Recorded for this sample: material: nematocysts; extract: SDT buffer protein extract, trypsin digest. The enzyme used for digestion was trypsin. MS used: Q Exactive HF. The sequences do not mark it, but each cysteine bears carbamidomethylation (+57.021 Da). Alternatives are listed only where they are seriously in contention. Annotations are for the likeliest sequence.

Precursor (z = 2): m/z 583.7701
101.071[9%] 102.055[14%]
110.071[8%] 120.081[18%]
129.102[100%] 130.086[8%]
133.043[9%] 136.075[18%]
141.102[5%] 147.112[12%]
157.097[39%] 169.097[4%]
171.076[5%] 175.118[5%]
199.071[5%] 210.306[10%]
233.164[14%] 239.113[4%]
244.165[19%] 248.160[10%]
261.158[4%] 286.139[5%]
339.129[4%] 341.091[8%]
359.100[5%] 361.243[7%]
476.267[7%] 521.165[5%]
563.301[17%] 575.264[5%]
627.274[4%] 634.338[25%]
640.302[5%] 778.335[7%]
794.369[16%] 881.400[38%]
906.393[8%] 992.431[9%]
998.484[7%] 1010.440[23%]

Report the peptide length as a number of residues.
Its length is 11 residues.

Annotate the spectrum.
147.112 y1 +K
248.160 y2 +T
361.243 y3 +I
476.267 y4 +D
563.301 y5 +S
634.338 y6 +A
794.369 y7 +C
881.400 y8 +S
1010.440 y9 +E
157.097 b2 +GV
286.139 b3 +E
130.086 y1-NH3
992.431 y9-H2O
129.102 a2
102.055 Imm-E
133.043 Imm-C(cam)

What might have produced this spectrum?
GVESCASDITK - 99%

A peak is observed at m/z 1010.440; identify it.
The ion observed at m/z 1010.440 is y9. It represents the last 9 residues (ESCASDITK), charge 1+.